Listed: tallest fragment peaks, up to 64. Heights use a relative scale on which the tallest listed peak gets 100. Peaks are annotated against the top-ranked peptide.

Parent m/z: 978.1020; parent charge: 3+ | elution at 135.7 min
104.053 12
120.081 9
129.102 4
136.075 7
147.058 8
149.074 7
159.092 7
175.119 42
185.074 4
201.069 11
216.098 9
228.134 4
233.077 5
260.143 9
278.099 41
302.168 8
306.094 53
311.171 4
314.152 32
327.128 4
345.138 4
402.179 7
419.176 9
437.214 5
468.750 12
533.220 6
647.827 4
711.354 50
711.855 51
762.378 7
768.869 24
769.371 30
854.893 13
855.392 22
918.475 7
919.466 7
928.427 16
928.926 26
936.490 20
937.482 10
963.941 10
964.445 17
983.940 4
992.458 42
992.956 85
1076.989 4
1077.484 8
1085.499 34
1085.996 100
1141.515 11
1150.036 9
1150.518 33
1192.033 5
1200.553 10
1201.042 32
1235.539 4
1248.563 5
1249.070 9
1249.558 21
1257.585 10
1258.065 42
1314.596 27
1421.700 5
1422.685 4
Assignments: y(1) = 175.119, y(3) = 437.214, y(7) = 936.490, y(7)^2+ = 468.750, y(12) = 1421.700, y(12)^2+ = 711.354, y(13)^2+ = 768.869, y(15)^2+ = 854.893, y(16)^2+ = 928.427, y(17)^2+ = 963.941, y(18)^2+ = 992.458, y(19)^2+ = 1085.499, y(21)^2+ = 1200.553, b(2) = 306.094, b(3) = 419.176, b(4) = 533.220, y(7)-H2O = 918.475, y(7)-NH3 = 919.466, y(18)-NH3^2+ = 983.940, y(19)-NH3^2+ = 1076.989, y(20)-NH3^2+ = 1141.515, y(21)-NH3^2+ = 1192.033, a(2) = 278.099, int NT = 216.098, int IN = 228.134, int NTE-H2O = 327.128, int NTE = 345.138, int C(pam)IN = 402.179, imm M = 104.053, imm F = 120.081, imm W = 159.092, y(12)^2+ isotope = 711.855, y(13)^2+ isotope = 769.371, y(15)^2+ isotope = 855.392, y(16)^2+ isotope = 928.926, y(17)^2+ isotope = 964.445, y(18)^2+ isotope = 992.956, y(19)-NH3^2+ isotope = 1077.484
Matches: {"MC(pam)INTEWGAFGDDGALEDIRTEFDR": 0.70}
Precursor neutral mass: 2931.284 Da

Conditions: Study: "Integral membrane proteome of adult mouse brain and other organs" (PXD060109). In terms of species, the sample is from Mus musculus. Experimental condition: genotype: wild type; material: intestine; extract: integral membrane fraction (carbonate-extracted); time: adult. enzyme=trypsin.